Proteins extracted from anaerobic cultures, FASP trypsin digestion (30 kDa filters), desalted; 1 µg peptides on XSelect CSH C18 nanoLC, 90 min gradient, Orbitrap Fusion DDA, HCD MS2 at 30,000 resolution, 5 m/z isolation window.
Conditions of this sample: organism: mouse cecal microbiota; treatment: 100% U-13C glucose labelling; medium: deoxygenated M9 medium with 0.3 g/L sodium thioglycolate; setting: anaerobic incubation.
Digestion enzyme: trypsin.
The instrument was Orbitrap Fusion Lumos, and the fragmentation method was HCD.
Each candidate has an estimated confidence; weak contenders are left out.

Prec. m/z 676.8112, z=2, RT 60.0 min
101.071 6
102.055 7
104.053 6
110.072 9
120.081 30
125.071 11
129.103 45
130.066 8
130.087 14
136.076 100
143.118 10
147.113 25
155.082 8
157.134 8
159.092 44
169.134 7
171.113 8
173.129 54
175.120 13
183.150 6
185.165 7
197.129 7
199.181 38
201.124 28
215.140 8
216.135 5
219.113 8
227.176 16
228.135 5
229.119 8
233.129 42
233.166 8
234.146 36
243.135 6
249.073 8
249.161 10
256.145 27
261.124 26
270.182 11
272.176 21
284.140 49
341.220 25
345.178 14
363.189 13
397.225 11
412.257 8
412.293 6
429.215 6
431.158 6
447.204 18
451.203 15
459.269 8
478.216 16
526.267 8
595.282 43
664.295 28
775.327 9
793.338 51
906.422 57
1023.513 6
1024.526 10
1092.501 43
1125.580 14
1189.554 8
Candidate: YPWIEWDESK
Probability: 0.99
Modified residues: none
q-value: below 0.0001
Neutral mass: 1351.608 Da
Order not fixed by the main ion series: none
Fragment assignments:
101.071 6 ?
102.055 7 immonium E
104.053 6 ?
110.072 9 ?
120.081 30 ?
125.071 11 ?
129.103 45 y(1)-H2O
130.066 8 ?
130.087 14 y(1)-NH3
136.076 100 immonium Y
143.118 10 ?
147.113 25 y(1)
155.082 8 ?
157.134 8 ?
159.092 44 immonium W
169.134 7 ?
171.113 8 ?
173.129 54 ?
175.120 13 ?
183.150 6 ?
185.165 7 ?
197.129 7 ?
199.181 38 ?
201.124 28 ?
215.140 8 int IE-CO
216.135 5 y(2)-H2O
219.113 8 ?
227.176 16 ?
228.135 5 ?
229.119 8 ?
233.129 42 a(2)
233.166 8 ?
234.146 36 y(2)
243.135 6 int IE
249.073 8 ?
249.161 10 ?
256.145 27 int PW-CO
261.124 26 b(2)
270.182 11 ?
272.176 21 ?
284.140 49 int PW
341.220 25 ?
345.178 14 y(3)-H2O
363.189 13 y(3)
397.225 11 int PWI
412.257 8 ?
412.293 6 ?
429.215 6 int WIE
431.158 6 int EWD
447.204 18 b(3)
451.203 15 ?
459.269 8 ?
478.216 16 y(4)
526.267 8 int PWIE
595.282 43 y(9)(2+)
664.295 28 y(5)
775.327 9 y(6)-H2O
793.338 51 y(6)
906.422 57 y(7)
1023.513 6 ?
1024.526 10 ?
1092.501 43 y(8)
1125.580 14 ?
1189.554 8 y(9)